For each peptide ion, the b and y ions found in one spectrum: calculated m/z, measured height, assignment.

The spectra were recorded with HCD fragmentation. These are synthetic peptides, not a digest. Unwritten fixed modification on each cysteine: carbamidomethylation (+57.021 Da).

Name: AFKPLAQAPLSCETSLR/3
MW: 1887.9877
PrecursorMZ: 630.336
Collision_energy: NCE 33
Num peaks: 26
175.119 10 y1
219.113 6 b2
288.203 1 y2
314.694 3 b6++
347.208 3 b3
375.235 7 y3
378.724 9 b7++
383.182 4 y6++
414.242 7 b8++
444.261 1 b4
462.769 1 b9++
476.283 20 y4
531.766 37 y9++
557.345 6 b5
567.285 4 y10++
605.325 23 y5
628.382 18 b6
756.440 16 b7
765.356 31 y6
771.901 1 y14++
827.477 31 b8
835.948 3 y15++
852.388 100 y7
965.472 34 y8
1062.525 78 y9
1133.562 10 y10

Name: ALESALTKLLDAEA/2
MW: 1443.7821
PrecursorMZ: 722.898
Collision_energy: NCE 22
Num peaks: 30
185.128 33 b2
219.098 36 y2
290.135 21 y3
314.171 21 b3
401.203 13 b4
405.162 43 y4
407.737 1 b8++
464.279 2 b9++
472.240 31 b5
518.246 12 y5
520.821 5 b10++
578.335 37 b11++
585.324 36 b6
613.853 68 b12++
630.838 11 y12++
631.330 16 y6
678.374 100 b13++
686.372 21 b7
687.380 7 y13++
759.425 19 y7
814.467 9 b8
860.472 38 y8
927.551 21 b9
973.556 37 y9
1040.635 71 b10
1044.594 12 y10
1131.626 23 y11
1155.662 26 b11
1226.699 39 b12
1260.668 11 y12

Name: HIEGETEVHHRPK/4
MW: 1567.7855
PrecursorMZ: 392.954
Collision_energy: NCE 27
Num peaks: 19
190.600 3 b3++
244.166 15 y2
251.150 58 b2
258.489 3 y6+++
269.166 12 y4++
335.186 11 y8+++
337.696 33 y5++
380.193 19 b3
387.230 36 y6++
400.267 12 y3
437.214 52 b4
451.751 39 y7++
474.901 3 b12+++
502.275 100 y8++
537.326 45 y4
566.257 18 b5
566.797 7 y9++
674.385 11 y5
773.453 4 y6

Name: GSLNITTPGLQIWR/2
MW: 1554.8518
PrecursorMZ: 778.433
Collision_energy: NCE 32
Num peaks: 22
145.061 1 b2
175.119 5 y1
258.145 6 b3
361.198 7 y2
372.188 19 b4
435.253 4 y7++
474.282 4 y3
485.272 10 b5
485.777 1 y8++
586.320 3 b6
602.341 5 y4
687.367 2 b7
715.425 2 y5
772.446 5 y6
869.499 100 y7
954.525 1 b10
970.547 33 y8
1071.595 86 y9
1082.584 1 b11
1184.679 14 y10
1195.668 1 b12
1298.722 6 y11

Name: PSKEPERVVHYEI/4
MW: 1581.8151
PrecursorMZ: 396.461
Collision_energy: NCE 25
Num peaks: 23
132.102 22 y1
157.097 3 b3++
185.092 3 b2
221.618 4 b4++
261.145 1 y2
313.187 2 b3
341.526 1 b9+++
381.205 2 y9+++
387.212 41 b10+++
424.219 1 y10+++
441.567 13 b11+++
442.230 7 b4
462.251 1 b8++
484.581 67 b12+++
495.928 6 y12+++
511.785 12 b9++
522.777 1 y8++
561.267 1 y4
571.304 9 y9++
580.315 100 b10++
635.825 1 y10++
661.846 5 b11++
1022.563 2 b9

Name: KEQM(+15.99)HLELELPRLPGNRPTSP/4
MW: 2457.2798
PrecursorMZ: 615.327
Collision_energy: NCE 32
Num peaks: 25
116.071 26 y1
203.103 10 y2
258.145 6 b2
304.150 5 y3
335.652 30 b5++
392.195 18 b6++
401.203 4 y4
413.214 9 y8++
456.716 38 b7++
513.258 8 b8++
577.779 11 b9++
596.333 48 y11++
597.004 4 y16+++
634.321 4 b10++
642.690 6 y17+++
652.875 43 y12++
670.298 34 b5
691.702 10 y18+++
717.397 54 y13++
734.388 11 y19+++
773.939 78 y14++
777.402 20 y20+++
825.421 11 y8
838.460 100 y15++
895.002 23 y16++

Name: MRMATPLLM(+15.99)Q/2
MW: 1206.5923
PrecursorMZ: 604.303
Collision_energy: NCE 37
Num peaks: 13
147.076 65 y1
288.149 5 b2
294.112 40 y2
296.141 3 b5++
344.667 13 b6++
407.196 6 y3
490.226 5 b4
591.274 31 b5
617.333 6 y5
688.327 5 b6
801.411 100 b7
914.495 60 b8
1061.530 6 b9

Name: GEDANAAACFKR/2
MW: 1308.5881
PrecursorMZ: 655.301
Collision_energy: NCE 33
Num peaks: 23
175.119 26 y1
187.071 42 b2
302.098 61 b3
303.214 7 y2
373.135 13 b4
376.697 4 y6++
412.216 7 y7++
450.282 11 y3
469.237 11 y8++
487.178 4 b5
504.756 14 y9++
558.215 9 b6
562.269 15 y10++
610.313 28 y4
626.791 2 y11++
629.253 3 b7
681.350 70 y5
700.290 1 b8
752.387 100 y6
823.424 74 y7
937.467 64 y8
1008.504 16 y9
1123.531 16 y10

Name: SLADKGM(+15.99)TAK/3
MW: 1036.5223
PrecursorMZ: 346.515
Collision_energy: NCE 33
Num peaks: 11
147.113 87 y1
201.123 29 b2
218.150 25 y2
319.198 23 y3
326.178 28 y6++
383.692 40 y7++
419.210 23 y8++
466.233 5 y4
523.254 100 y5
651.349 32 y6
766.376 17 y7

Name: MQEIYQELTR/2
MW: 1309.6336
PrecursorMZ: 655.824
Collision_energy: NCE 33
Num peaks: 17
175.119 12 y1
260.106 67 b2
276.167 9 y2
323.680 1 y5++
389.149 52 b3
389.251 12 y3
405.211 3 y6++
461.753 1 y7++
502.233 5 b4
518.293 15 y4
590.304 1 y9++
646.352 30 y5
665.296 1 b5
809.415 93 y6
922.499 49 y7
1051.542 100 y8
1179.600 9 y9

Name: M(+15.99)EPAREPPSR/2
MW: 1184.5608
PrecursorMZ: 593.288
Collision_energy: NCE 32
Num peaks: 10
175.119 29 y1
277.085 12 b2
414.189 3 b7++
455.249 95 y8++
456.257 100 y4
519.770 6 y9++
585.299 11 y5
601.276 6 b5
730.319 59 b6
1011.456 12 b9